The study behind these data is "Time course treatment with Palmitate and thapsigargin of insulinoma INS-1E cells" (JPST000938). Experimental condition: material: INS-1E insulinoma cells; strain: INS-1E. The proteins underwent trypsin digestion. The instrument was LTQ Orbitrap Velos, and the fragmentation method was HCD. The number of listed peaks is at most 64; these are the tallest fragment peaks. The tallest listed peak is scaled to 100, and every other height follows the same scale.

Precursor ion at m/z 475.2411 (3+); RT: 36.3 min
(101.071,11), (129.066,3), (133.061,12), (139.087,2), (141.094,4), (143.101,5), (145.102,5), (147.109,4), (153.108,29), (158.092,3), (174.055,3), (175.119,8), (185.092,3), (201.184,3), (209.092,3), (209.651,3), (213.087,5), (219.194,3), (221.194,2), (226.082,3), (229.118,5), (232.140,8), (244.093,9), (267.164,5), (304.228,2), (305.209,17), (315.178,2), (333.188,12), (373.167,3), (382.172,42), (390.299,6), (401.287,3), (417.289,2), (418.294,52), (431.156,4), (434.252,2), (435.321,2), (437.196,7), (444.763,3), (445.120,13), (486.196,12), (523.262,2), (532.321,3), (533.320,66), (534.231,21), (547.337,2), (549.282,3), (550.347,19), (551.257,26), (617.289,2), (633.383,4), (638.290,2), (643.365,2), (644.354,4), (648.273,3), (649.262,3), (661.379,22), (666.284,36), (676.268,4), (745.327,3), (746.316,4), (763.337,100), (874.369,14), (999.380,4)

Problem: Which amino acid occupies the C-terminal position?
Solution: Arginine, R.

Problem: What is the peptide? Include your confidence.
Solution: {"[+304.2054]-LDQPDW[+31.9898]TGR": "90%"}

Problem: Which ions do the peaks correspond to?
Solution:
imm. Q: 101.071
y1-NH3: 158.092
y1: 175.119
PD-CO internal: 185.092
PD internal: 213.087
y2: 232.140
DQ internal: 244.093
tag ion: 305.209
y3-H2O: 315.178
y3: 333.188
y6-H2O(2+): 373.167
y6(2+): 382.172
a1: 390.299
b1: 418.294
PDW[+31.9898] internal: 431.156
y7-H2O(2+): 437.196
b2: 533.320
y4-NH3: 534.231
y4: 551.257
a3: 633.383
b3-H2O: 643.365
b3-NH3: 644.354
y5-H2O: 648.273
y5-NH3: 649.262
b3: 661.379
y5: 666.284
y6-H2O: 745.327
y6-NH3: 746.316
y6: 763.337
y7-NH3: 874.369